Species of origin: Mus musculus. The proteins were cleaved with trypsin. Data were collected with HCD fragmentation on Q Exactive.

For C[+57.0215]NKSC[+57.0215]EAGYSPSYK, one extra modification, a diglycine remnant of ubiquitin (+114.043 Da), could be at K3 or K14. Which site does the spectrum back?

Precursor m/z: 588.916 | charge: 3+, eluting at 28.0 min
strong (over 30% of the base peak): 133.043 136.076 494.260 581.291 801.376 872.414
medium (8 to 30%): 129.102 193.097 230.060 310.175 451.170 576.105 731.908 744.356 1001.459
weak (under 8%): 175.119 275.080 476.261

K3 is the modified position, so the peptide reads C[+57.0215]NK[+114.0429]SC[+57.0215]EAGYSPSYK. A fit to y4 at 494.260, y5 at 581.291 and y7 at 801.376 is obtained with K3 and not with K14.

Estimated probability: 99%
Interpreted peaks: 801.38 (y7), 494.26 (y4), 581.29 (y5), 136.08 (Y immonium), 872.41 (y8), 133.04 (a1), 310.18 (y2), 129.10 (y1-H2O), 744.36 (y6), 1001.46 (y9), 275.08 (b2)